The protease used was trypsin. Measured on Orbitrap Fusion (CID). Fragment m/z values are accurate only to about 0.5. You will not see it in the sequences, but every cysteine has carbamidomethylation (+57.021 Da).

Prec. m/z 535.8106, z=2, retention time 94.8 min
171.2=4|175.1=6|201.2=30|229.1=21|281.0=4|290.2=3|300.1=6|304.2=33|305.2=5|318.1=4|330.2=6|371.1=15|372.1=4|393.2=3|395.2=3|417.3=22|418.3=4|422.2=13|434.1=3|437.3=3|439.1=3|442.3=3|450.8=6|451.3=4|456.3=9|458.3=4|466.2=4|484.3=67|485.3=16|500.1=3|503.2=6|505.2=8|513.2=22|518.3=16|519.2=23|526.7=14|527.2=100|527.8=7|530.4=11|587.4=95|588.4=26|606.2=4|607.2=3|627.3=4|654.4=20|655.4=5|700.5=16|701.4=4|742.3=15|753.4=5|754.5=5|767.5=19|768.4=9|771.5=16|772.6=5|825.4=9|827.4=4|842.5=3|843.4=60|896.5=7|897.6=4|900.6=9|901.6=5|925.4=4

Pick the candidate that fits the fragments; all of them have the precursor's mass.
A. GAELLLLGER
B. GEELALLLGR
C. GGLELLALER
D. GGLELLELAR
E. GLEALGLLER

E

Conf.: secure, 99%
Annotated peaks: prec-H2O++ 527.2, y5 587.4, b5 484.3, y2 304.2, y5 isotope 588.4, y3 417.3, b7 654.4, b8 767.5, b5 isotope 485.3, y7 771.5, y6 700.5, b4 371.1, y4 530.4, a5 456.3, b8 isotope 768.4, y8 900.6, b9 896.5, y8++ 450.8, b3 300.1, y1 175.1, y7-H2O 753.4, b7 isotope 655.4, y7 isotope 772.6, y8 isotope 901.6, b2 171.2, b5-H2O 466.2, y6 isotope 701.4, b9 isotope 897.6, y3 isotope 418.3, b4 isotope 372.1